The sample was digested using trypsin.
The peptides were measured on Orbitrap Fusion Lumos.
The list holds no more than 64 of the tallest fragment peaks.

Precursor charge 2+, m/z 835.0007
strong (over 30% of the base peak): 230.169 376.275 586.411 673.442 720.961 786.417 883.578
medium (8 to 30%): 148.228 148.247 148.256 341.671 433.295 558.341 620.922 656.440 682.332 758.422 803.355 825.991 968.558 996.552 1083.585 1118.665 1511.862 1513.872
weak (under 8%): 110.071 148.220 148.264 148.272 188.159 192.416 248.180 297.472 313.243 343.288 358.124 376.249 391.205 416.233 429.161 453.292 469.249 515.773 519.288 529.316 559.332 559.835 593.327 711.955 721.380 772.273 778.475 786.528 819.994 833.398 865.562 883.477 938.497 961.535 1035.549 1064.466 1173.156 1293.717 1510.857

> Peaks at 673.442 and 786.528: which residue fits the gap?
They sit 113.086 apart, and that matches leucine or isoleucine (L/I) (residue mass 113.084).

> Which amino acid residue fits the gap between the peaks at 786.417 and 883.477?
The gap comes to 97.060. The residue that fits is proline (P), residue mass 97.053.

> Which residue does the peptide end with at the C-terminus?
Lysine, K.

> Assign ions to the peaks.
* 376.275 = y1+
* 586.411 = y3+
* 673.442 = y4+
* 786.528 = y5+
* 883.578 = y6+
* 620.922 = y7++
* 656.440 = y8++
* 720.961 = y9++
* 778.475 = y10++
* 358.124 = b3+
* 429.161 = b4+
* 786.417 = b5+
* 883.477 = b6+
* 996.552 = b7+
* 1083.585 = b8+
* 1293.717 = b10+
* 865.562 = y6-H2O+
* 711.955 = y9-H2O++
* 758.422 = a5+
* 968.558 = a7+
* 825.991 = parent-H2O++
* 558.341 = internal-EAK(tmt)
* 230.169 = intact tag

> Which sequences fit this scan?
(ac)-ADEAK(tmt)PISPLK(tmt)
Match confidence: high

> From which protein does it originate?
Solute carrier family 25 member 20 (SLC25A20, A0ABI8AT07), residues 2 to 12.

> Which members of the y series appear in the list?
y1, y3, y4, y5, y6, y7, y8, y9 and y10.

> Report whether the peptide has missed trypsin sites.
No site was missed.

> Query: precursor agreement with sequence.
Using the theoretical m/z of 835.0005, one obtains an error of +0.3 ppm.